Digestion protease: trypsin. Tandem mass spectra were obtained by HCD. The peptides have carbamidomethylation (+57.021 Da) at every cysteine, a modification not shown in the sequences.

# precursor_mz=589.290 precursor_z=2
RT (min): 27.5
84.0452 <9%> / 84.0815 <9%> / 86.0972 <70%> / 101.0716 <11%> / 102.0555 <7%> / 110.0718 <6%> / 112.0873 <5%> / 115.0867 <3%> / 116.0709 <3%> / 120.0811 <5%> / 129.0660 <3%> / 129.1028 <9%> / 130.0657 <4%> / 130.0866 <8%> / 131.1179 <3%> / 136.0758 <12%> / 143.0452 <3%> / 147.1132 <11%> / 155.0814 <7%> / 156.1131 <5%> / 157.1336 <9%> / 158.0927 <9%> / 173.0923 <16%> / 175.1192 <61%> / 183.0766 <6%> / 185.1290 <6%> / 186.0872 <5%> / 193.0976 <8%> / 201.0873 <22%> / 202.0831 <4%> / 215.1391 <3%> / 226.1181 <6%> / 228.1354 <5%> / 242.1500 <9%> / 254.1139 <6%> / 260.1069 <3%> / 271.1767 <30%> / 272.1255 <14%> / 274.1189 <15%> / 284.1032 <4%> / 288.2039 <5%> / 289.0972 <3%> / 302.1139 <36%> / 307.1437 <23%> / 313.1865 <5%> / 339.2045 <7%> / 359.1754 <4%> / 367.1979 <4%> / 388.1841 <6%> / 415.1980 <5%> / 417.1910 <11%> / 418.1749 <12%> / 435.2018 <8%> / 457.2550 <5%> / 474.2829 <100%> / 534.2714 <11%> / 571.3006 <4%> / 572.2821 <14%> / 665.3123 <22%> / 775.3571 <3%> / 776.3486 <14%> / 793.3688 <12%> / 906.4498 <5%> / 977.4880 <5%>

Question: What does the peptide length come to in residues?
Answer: Residues: 10.

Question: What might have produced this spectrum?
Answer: EAALQMVQCK (99%)

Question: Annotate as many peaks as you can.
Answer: 86.0972 imm(L/I), 307.1437 y2, 665.3123 y5, 201.0873 b2, 173.0923 a2, 272.1255 b3, 776.3486 y6-NH3, 418.1749 y3-NH3, 793.3688 y6, 417.1910 y3-H2O, 534.2714 y4, 101.0716 imm(Q), 147.1132 y1, 129.1028 y1-H2O, 84.0815 imm(K-NH3), 84.0452 imm(E-H2O), 435.2018 y3, 130.0866 y1-NH3, 102.0555 a1, 183.0766 b2-H2O, 254.1139 b3-H2O, 906.4498 y7, 977.4880 y8, 313.1865 internal-ALQ, 367.1979 b4-H2O, 359.1754 internal-QMV

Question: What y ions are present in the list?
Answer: y1, y2, y3, y4, y5, y6, y7 and y8.

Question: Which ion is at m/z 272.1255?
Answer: Ion: b3. m/z: 272.1255. Corresponds to the first 3 residues (EAA), charge 1+.

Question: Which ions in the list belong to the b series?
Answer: b2 and b3.